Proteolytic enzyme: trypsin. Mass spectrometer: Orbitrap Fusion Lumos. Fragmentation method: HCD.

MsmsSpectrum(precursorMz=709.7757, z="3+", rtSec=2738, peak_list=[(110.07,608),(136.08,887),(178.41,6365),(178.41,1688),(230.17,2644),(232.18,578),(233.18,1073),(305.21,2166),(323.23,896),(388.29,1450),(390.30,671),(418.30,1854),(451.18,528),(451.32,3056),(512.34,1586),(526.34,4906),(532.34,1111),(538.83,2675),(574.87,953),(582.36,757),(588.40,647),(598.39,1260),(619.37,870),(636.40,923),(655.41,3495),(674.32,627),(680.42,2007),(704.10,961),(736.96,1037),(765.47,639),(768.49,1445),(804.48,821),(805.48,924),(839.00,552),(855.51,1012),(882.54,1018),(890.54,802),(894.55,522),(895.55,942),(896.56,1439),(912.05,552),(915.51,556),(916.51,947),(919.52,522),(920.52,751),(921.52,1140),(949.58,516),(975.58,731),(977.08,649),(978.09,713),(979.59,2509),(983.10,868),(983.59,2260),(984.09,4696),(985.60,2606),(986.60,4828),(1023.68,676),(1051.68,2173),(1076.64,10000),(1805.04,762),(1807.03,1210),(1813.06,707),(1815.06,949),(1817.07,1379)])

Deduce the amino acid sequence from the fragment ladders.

The precursor appears at m/z 709.7757 with charge 3+; its neutral mass is 2126.305 Da.

Series: y; read from: C-terminus; start: water plus a proton (19.018):
y1 451.32: +432.30 = K(+304.21)
y2 598.39: +147.07 = F
y3 655.41: +57.02 = G
y4 768.49: +113.08 = L/I
y5 882.54: +114.05 = N
y6 979.59: +97.05 = P
y7 1076.64: +97.05 = P
Step from the final y ion to the whole peptide (MH+): 1050.67 = a gap, left open

Here is the b series, read from the N-terminus and starting from a proton (1.007):
b1 418.30: +417.29 = L/I with the terminal +304.21
b2 532.34: +114.04 = N
b3 619.37: +87.03 = S
b4 1051.68: +432.31 = K(+304.21)

The peptide comes out as [TMTpro]-LNSK[TMTpro]PPNIGFK[TMTpro], calculated mass 2126.303 Da. Note that the steps do not separate L from I.

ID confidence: near certain, 99%
Annotated peaks:
mz,ion
451.32,y1
598.39,y2
655.41,y3
768.49,y4
882.54,y5
979.59,y6
1076.64,y7
538.83,y7++
855.51,y10++
418.30,b1
532.34,b2
619.37,b3
1051.68,b4
526.34,b4++
574.87,b5++
680.42,b7++
736.96,b8++
765.47,b9++
839.00,b10++
390.30,a1
1023.68,a4
704.10,precursor-NH3+++
305.21,whole tag